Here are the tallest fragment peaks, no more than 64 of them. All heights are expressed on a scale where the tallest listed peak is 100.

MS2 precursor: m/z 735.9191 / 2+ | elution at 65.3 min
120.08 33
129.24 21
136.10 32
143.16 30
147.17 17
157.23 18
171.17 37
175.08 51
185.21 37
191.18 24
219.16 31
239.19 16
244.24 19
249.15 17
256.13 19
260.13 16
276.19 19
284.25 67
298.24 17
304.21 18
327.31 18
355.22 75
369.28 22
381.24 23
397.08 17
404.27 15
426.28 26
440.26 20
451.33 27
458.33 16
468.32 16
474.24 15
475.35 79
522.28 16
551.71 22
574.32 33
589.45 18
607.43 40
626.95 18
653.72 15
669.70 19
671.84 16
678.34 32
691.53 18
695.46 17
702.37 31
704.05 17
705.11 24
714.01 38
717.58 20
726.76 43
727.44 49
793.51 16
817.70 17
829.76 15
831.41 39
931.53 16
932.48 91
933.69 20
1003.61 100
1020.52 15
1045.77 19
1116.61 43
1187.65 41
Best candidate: AVIALATEQGLQTR, near certain, 99%
Modifications: none
Precursor error: +2.3 ppm
Explained intensity: 43%
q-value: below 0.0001
Fragment matches: 143.16 a2, 171.17 b2, 175.08 y1, 256.13 a3, 276.19 y2, 284.25 b3, 327.31 a4, 355.22 b4, 404.27 y3, 440.26 a5, 468.32 b5, 574.32 y5, 702.37 y6, 726.76 p-H2O^2, 831.41 y7, 932.48 y8, 1003.61 y9, 1116.61 y10, 1187.65 y11

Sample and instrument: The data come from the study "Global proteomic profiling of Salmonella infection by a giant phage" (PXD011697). Derived from Salmonella phage SPN3US. Sample details: material: cells; medium: M9CA medium with glucose. Digestion protease: trypsin. The peptides were measured on Orbitrap Fusion Lumos. Fragment masses are of low resolution, good to about 0.5 m/z.